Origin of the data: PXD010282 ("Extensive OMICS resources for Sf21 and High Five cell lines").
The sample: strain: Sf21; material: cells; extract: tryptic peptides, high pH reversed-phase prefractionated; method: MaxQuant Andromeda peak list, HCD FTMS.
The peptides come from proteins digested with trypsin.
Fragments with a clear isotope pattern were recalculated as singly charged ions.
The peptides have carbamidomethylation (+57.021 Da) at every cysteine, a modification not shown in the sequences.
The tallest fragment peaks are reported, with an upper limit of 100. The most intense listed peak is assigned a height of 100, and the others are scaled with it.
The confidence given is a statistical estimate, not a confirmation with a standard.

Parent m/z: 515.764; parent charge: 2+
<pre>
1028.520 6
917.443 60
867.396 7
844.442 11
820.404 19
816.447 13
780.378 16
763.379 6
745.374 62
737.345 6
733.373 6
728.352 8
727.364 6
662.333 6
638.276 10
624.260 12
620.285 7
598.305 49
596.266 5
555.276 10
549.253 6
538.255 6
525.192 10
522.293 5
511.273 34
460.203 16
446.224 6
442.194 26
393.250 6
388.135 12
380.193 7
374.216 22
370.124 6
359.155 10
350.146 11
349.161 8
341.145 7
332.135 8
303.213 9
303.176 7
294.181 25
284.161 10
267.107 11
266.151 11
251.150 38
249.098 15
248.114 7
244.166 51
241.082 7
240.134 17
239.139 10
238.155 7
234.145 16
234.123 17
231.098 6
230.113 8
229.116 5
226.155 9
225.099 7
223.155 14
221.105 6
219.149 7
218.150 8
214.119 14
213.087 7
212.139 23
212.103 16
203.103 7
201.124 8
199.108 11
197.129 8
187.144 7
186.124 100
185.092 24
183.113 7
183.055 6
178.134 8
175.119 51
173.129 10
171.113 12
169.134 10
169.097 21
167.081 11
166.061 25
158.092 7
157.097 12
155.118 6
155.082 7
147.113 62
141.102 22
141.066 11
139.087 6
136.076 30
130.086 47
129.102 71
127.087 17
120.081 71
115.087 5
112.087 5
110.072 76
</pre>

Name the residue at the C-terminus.
K = lysine.

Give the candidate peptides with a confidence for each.
- LHEEEVFK 0.99

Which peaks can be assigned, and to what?
Imm-H at 110.072, Imm-F at 120.081, y1-H2O+ at 129.102, y1-NH3+ at 130.086, y1+ at 147.113, a2+ at 223.155, b2+ at 251.150, y2+ at 294.181, int(EEE-H2O) at 370.124, b3+ at 380.193, int(EEE) at 388.135, y3+ at 393.250, y4+ at 522.293, int(HEEE) at 525.192, b5+ at 638.276, b6+ at 737.345, y6+ at 780.378, y7+ at 917.443

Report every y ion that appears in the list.
y1, y2, y3, y4, y6 and y7.